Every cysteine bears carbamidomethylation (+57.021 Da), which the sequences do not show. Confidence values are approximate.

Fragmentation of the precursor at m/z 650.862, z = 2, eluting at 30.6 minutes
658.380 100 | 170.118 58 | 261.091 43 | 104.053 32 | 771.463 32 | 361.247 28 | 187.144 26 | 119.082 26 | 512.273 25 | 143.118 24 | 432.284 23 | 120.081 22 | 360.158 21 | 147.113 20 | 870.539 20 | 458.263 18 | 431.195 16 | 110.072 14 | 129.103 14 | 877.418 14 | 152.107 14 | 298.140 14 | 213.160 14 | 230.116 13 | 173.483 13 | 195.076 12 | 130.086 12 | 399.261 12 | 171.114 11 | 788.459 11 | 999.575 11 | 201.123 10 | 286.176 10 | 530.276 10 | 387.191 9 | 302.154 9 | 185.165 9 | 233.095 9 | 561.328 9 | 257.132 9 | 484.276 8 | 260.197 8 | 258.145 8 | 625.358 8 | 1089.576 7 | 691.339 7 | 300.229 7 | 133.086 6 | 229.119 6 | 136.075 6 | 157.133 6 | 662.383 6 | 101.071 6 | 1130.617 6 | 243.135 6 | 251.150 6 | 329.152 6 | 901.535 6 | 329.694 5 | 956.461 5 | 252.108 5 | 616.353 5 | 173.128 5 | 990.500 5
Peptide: GLMEVLPEAK(hib)K [fairly high, 90%]
Mods: hydroxyisobutyrylation on K10; Monoisotopic mass: 1299.7108 Da; Explained intensity: 46%; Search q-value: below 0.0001; Protein match: ADP-ribosylhydrolase ARH1 (Adprh, P54923); Location: 199-209; Organism: Mus musculus; Observed mass: 1299.709 Da; Order not fixed by the main ion series: G1-L2
Assigned peaks:
  104.053 immonium M
  129.103 y1-H2O
  130.086 y1-NH3
  143.118 a2
  147.113 y1
  171.114 b2
  298.140 internal PEA
  302.154 b3
  329.694 y5^2+
  360.158 internal MEV
  361.247 y2
  431.195 b4
  432.284 y3
  512.273 internal PEAK(hib)
  561.328 y4
  658.380 y5
  771.463 y6
  870.539 y7
  999.575 y8
  1130.617 y9

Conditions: Organism: Mus musculus. The proteins had been digested by trypsin. The instrument in this experiment was Q Exactive Plus; ions were fragmented by HCD.